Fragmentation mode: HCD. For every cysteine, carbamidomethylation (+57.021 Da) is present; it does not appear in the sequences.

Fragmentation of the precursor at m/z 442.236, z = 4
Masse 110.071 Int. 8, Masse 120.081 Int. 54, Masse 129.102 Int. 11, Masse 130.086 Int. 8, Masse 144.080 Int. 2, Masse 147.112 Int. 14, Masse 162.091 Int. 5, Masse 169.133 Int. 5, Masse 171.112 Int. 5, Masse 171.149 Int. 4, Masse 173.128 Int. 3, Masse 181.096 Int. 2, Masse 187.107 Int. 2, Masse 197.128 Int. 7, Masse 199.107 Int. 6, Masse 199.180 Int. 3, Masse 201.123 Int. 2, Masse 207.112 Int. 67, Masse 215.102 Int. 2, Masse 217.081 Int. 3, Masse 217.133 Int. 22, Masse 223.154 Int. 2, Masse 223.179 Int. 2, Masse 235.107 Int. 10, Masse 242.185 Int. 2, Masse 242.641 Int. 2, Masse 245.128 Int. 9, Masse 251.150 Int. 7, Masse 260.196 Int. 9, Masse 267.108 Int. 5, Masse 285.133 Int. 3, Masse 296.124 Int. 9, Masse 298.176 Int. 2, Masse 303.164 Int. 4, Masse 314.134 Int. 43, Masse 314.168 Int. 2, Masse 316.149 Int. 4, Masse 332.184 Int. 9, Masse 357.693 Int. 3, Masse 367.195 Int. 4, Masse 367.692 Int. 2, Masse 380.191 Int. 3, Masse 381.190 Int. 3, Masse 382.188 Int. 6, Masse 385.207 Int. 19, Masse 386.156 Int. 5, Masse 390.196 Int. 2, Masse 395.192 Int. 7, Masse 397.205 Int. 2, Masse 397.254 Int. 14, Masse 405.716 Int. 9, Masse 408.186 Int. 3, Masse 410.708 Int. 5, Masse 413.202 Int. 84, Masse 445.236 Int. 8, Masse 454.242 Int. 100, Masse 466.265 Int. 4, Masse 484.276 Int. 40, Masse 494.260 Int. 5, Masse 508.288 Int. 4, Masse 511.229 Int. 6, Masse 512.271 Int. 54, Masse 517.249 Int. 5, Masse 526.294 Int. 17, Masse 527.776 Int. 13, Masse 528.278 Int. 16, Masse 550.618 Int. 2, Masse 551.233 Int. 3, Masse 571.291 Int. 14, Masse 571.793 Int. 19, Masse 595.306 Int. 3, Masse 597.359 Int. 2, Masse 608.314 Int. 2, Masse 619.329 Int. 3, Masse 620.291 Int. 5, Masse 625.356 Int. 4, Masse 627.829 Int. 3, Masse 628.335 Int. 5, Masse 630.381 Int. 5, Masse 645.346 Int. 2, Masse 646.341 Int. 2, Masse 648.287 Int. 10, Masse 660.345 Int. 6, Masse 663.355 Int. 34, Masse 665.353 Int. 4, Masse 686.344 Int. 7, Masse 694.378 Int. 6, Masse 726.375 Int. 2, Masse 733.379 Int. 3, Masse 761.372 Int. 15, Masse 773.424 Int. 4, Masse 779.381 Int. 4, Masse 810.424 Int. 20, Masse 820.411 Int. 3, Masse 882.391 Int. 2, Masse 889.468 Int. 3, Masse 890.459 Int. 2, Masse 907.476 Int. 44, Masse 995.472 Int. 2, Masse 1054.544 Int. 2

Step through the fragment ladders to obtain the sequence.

Given a precursor m/z of 442.236 and a charge of 4+, the neutral mass equals 1764.915 Da.

Series: y; read from: C-terminus; start: water plus a proton (19.018):
y1 147.112: +128.094 = K
y2 260.196: +113.084 = L/I
y3 397.254: +137.058 = H
y4 526.294: +129.040 = E
y5 663.355: +137.061 = H
y6 810.424: +147.069 = F
y7 907.476: +97.052 = P
y8 1054.544: +147.068 = F
Remaining mass between the last y ion and MH+: 711.38 = a gap, not read here

b fragments, read from the N-terminus, starting with one proton (1.007):
b2 197.128: +196.121 = a gap (could be P + V, in either order)
b3 298.176: +101.048 = T
b4 413.202: +115.026 = D
b5 512.271: +99.069 = V
b6 625.356: +113.085 = L/I

b 625.356 plus y 1054.544 differs from the neutral mass plus two protons by 87.03 = S

That gives (196.121 Da)TDVLSFPFHEHLK; these steps do not settle the rest. Read L as L or I.

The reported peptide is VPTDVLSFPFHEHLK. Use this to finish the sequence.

The gap of 196.121 is VP, calculated 196.121.
Whole peptide: calculated 1764.920 Da, measured 1764.915.

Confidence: 99%
What each peak is: immonium H 110.071; immonium F 120.081; y1-H2O+ 129.102; y1-NH3+ 130.086; y1+ 147.112; a2+ 169.133; int. PT-CO 171.112; int. LS-CO 173.128; int. PT-H2O 181.096; int. DV-CO 187.107; b2+ 197.128; int. PT 199.107; int. LS 201.123; int. SF-CO 207.112; int. DV 215.102; int. TD 217.081; int. FP-CO 217.133; int. HL-CO 223.154; int. SF 235.107; y2-H2O+ 242.185; int. FP 245.128; int. HL 251.150; y2+ 260.196; int. HE 267.108; int. FH 285.133; int. PTD-H2O 296.124; b3+ 298.176; y7+++ 303.164; int. PTD 314.134; int. TDV 316.149; y5++ 332.184; int. EHL 380.191; int. PFH 382.188; a4+ 385.207; b4-H2O+ 395.192; y6-NH3++ 397.205; y3+ 397.254; y6++ 405.716; b4+ 413.202; y7-H2O++ 445.236; y7++ 454.242; a5+ 484.276; b5-H2O+ 494.260; y4-H2O+ 508.288; int. PFHE 511.229; b5+ 512.271; int. HEHL 517.249; y4+ 526.294; y8++ 527.776; y8++ M+1 528.278; int. FHEH 551.233; y9++ 571.291; y9++ M+1 571.793; a6+ 597.359; b6+ 625.356; y10++ 627.829; y5-H2O+ 645.346; int. PFHEH 648.287; y5+ 663.355; b7-H2O+ 694.378; y12-NH3++ 726.375; int. PFHEHL 761.372; y6+ 810.424; y7-H2O+ 889.468; y7+ 907.476; y8+ 1054.544